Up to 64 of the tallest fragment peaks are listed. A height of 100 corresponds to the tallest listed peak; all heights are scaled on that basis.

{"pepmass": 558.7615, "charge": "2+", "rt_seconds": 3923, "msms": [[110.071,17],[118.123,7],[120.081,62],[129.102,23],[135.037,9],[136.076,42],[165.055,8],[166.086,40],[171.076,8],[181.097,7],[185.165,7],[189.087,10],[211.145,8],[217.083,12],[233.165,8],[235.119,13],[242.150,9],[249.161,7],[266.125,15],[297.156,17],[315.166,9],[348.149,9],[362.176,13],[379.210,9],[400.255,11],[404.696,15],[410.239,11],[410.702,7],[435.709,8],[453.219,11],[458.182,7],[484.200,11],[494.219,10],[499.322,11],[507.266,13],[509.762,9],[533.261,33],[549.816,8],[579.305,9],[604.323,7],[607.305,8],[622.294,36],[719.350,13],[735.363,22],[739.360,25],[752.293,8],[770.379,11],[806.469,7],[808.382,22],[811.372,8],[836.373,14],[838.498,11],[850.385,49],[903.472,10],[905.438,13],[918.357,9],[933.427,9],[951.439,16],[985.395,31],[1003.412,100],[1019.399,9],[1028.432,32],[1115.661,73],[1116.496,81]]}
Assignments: 120.081 imm. F | 850.385 b7 | 166.086 y1 | 735.363 b6 | 110.071 imm. H | 951.439 b8 | 719.350 int PHQLQD | 507.266 int HQLQ | 494.219 b4 | 379.210 int HQL | 933.427 b8-H2O | 348.149 b3-H2O | 579.305 a5 | 435.709 y7-H2O++ | 607.305 b5 | 604.323 int PHQLQ
First choice: MPHQLQDTF
Assignment confidence: 0.98
Modifications: none
Elemental formula: C49H73N13O15S
Monoisotopic mass: 1115.5070 Da
Intensity explained: 26%
Backbone bonds with an ion: 5 of 8
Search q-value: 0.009
Residues the ladder does not order: M1-Q4

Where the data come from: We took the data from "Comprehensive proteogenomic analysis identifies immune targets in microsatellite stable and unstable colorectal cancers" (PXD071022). Source species: Homo sapiens. Recorded for this sample: material: primary tumor tissue (rectum); clinical group: rectum adenocarcinoma; extract: HLA class I peptides (W6/32 immunoprecipitation). Protease digestion: not performed. MS instrument: Orbitrap Ascend.